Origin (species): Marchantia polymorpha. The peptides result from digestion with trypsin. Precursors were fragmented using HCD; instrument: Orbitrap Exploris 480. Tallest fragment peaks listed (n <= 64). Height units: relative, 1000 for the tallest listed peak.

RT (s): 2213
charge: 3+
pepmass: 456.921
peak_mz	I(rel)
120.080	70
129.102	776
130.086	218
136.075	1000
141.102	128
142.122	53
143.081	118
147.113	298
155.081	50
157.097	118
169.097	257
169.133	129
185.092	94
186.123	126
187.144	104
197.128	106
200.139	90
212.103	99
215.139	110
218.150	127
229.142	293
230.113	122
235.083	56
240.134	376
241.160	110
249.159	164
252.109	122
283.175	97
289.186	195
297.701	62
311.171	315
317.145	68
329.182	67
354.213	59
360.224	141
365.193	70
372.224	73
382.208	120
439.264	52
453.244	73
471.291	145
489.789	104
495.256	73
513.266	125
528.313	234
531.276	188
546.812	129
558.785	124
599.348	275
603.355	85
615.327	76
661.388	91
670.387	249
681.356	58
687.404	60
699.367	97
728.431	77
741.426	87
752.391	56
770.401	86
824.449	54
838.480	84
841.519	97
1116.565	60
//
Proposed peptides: {"LTTQSPAAAAPAAAK": 0.99}
Molecular formula: C59H101N17O20
Intensity explained: 52%
Precursor neutral mass: 1367.741 Da
Assigned peaks:
| m/z | ion |
|---|---|
| 129.102 | y1-H2O |
| 130.086 | y1-NH3 |
| 147.113 | y1 |
| 187.144 | a2 |
| 197.128 | b2-H2O |
| 200.139 | y2-H2O |
| 215.139 | b2 |
| 218.150 | y2 |
| 229.142 | y5^2+ |
| 240.134 | internal PAA |
| 289.186 | y3 |
| 311.171 | internal PAAA |
| 317.145 | internal TQS |
| 360.224 | y4 |
| 382.208 | internal PAAAA |
| 513.266 | b5-H2O |
| 528.313 | y6 |
| 531.276 | b5 |
| 599.348 | y7 |
| 670.387 | y8 |
| 681.356 | b7-H2O |
| 699.367 | b7 |
| 741.426 | y9 |
| 752.391 | b8-H2O |
| 770.401 | b8 |
| 838.480 | y10 |